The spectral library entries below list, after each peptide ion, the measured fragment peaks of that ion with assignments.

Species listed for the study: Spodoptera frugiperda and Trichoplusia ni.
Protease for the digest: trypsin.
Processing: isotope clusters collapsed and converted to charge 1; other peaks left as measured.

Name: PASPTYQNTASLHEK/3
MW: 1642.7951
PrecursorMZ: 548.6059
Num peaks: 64
110.0717 36 imm(H)
120.0811 8
129.1025 15 y_1-18
130.0865 7 y_1-17
136.0758 100 imm(Y)
141.1023 31 a_2
147.1129 9 y_1
155.0816 8 int TA-18
157.0974 6 int SP-28
167.0816 5 int SP-18
169.0973 33 b_2
171.1130 7 int PT-28
173.0923 9 int TA
175.1191 12
181.0972 14 int PT-18
183.0767 7
185.0921 8 int SP
196.0605 6
199.1078 10 int PT
201.0870 9
216.0983 5 int NT
237.1218 5
238.1185 5 b_3-18
240.1348 5
249.0985 5 int HE-18
251.1501 5 int LH
256.1292 31 b_3
258.1457 12 y_2-18
267.1089 16 int HE
268.1319 10
276.1557 9 y_2
292.1296 8 int YQ
312.1208 5
312.1798 5
338.1838 6 int SLH
344.1602 8
379.1964 6
383.1559 5
413.2151 30 y_3
436.2200 28 b_5-18
454.2317 23 b_5
490.2290 5 int PTYQ
496.2034 7
513.2307 10
526.3007 7 y_4
571.2774 6
589.2977 7 a_6
599.2832 14 b_6-18
613.3311 23 y_5
617.2936 7 b_6
626.3160 6
684.3679 21 y_6
697.3524 7
739.4402 6
745.3479 5 b_7
756.3820 11
768.3914 7 y_7-17
785.4150 12 y_7
820.3799 17
882.4326 8 y_8-17
899.4583 13 y_8
993.4688 5
1010.4897 6 y_9-17
1095.5670 8
Est. probability: 99%